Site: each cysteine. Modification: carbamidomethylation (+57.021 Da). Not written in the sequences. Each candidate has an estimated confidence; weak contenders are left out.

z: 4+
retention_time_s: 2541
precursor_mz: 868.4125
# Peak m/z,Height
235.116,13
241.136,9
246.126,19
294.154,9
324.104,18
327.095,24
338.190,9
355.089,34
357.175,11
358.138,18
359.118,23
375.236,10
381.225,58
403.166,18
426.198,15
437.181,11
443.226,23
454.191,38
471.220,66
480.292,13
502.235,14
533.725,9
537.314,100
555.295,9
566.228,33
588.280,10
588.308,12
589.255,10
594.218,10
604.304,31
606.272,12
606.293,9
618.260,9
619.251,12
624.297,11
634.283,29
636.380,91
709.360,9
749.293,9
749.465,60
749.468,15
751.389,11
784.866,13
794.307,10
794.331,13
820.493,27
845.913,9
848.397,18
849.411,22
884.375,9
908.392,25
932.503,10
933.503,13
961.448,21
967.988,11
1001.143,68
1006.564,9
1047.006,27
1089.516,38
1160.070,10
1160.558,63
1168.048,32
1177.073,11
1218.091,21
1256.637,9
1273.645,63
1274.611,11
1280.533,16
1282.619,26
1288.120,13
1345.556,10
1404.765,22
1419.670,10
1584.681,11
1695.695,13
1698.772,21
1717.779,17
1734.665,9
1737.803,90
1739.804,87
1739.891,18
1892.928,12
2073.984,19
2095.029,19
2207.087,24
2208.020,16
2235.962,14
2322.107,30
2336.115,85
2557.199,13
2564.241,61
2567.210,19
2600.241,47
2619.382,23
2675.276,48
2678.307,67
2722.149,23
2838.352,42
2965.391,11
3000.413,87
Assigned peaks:
y3	381.225
y4	480.292
y5	537.314
y6	636.380
y7	749.468
y7++	375.236
y8	820.493
y10	1006.564
y14	1404.765
y19++	1047.006
y20	2207.087
y21	2336.115
y22++	1218.091
y23	2564.241
y23++	1282.619
y26	3000.413
b4	358.138
b5	471.220
b6	634.283
b7	794.307
b24	2722.149
y30-NH3++	1698.772
b5-NH3	454.191
a5	443.226
int ENI	357.175
int CIE	403.166
int IYC	437.181
int CIEV	502.235
int YCIE	566.228
Proposed peptide: GGENIYCIEVENCLYDHPAVMDAALVGVPHK
Probability correct: 0.99
Mass error: +3.0 ppm | Backbone bonds with an ion: 17 of 30 | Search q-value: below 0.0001 | Protein: 3-methylmercaptopropionyl-CoA ligase (CCNA_01382, A0A0H3C6D9) | Residues whose order the peaks leave open: G1-N4, C13-H17, P18-M21, D22-A23, P29-K31

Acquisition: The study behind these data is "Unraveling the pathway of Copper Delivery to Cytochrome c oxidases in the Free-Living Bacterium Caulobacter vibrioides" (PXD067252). The sample was taken from Caulobacter vibrioides NA1000. The proteins were cleaved with trypsin. Instrument: timsTOF Pro.